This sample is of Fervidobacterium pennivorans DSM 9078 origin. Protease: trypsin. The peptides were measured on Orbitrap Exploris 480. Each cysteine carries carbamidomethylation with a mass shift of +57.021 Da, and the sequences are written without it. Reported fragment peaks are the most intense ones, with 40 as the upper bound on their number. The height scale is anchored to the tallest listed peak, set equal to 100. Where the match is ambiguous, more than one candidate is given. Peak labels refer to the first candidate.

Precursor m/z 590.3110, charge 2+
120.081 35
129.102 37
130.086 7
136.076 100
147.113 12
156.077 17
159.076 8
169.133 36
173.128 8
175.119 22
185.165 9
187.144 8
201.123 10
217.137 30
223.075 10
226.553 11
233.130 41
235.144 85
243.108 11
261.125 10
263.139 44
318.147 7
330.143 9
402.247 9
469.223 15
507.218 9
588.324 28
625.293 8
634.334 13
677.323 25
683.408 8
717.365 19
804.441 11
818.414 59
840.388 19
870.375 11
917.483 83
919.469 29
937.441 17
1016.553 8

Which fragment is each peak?
* 175.119 = y1 +R
* 402.247 = y4 +GAV
* 588.324 = y5 +W
* 717.365 = y6 +E
* 818.414 = y7 +T
* 917.483 = y8 +V
* 1016.553 = y9 +V
* 263.139 = b2 +YV
* 235.144 = a2
* 173.128 = internal-VT-CO
* 201.123 = internal-VT
* 136.076 = immonium Y

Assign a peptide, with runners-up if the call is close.
YVVTEWGAVR [99%]

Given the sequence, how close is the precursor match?
m/z calculated: 590.3115. Resulting error: -0.8 ppm.

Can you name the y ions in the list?
y1, y4, y5, y6, y7, y8 and y9.